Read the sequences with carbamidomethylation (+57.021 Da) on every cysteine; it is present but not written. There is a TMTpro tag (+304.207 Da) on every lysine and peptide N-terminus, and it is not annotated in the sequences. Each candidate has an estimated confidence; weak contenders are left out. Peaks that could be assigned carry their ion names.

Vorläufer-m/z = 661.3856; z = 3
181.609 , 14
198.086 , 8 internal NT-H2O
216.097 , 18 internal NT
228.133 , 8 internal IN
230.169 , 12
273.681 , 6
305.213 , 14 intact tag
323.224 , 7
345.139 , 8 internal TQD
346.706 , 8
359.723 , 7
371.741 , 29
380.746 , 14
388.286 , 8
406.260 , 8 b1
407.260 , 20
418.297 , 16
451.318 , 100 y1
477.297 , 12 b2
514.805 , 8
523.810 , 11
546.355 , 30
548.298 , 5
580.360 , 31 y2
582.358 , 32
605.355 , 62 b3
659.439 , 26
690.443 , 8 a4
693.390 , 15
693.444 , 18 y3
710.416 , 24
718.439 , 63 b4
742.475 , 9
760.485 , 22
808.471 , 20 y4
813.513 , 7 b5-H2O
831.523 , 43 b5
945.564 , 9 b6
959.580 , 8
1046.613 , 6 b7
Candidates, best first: {"TAQIINTQDLEK": 0.99}
Monoisotopic mass: 1981.1341 Da
Bonds covered: 11 of 11
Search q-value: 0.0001
Protein match: Centromere-associated protein E (CENPE, Q02224)
Location: 1262-1273
Organism: Homo sapiens
Order taken from the database: none

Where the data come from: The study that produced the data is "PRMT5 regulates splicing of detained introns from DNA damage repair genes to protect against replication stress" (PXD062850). Sample: Homo sapiens. Experimental condition: material: Merkel cell carcinoma cells. The proteins had been digested by trypsin. The instrument in this experiment was Orbitrap Eclipse; ions were fragmented by HCD.